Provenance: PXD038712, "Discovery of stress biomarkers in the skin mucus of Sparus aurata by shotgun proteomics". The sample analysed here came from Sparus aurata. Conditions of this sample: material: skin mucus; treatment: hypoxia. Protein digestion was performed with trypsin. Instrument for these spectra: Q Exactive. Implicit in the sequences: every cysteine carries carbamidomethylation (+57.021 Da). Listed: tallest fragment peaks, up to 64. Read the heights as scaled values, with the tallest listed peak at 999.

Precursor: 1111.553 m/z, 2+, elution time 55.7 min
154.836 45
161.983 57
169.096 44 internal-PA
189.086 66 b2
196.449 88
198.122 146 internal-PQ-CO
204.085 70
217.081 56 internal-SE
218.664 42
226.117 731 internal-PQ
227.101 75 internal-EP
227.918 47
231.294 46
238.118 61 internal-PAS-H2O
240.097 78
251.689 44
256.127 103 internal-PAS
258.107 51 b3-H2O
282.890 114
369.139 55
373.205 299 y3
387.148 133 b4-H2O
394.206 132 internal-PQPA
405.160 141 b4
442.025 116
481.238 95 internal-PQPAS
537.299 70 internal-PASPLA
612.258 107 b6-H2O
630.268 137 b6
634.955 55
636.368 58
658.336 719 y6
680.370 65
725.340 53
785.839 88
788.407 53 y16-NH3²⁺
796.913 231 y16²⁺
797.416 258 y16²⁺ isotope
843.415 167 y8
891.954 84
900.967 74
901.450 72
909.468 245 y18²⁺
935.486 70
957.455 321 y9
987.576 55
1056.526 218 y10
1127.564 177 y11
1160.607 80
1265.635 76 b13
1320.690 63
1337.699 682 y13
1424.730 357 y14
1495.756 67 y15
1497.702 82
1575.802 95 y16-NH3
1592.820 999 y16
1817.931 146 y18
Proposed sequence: TSSEPQPASPLAVNGQPSTPEK
Reliability: near certain, 99%
Modifications: none | Molecular formula: C94H152N26O36 | Monoisotopic mass: 2221.0863 Da | Cleavages seen: 12 of 21 | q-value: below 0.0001 | Protein match: Niban apoptosis regulator 1a (niban1a, A0A671URX7) | Location: 601-622 | Residues the ladder does not order: T1-S2, S3-E4, P5-Q6, P10-L11, G15-Q16, P17-T19, P20-K22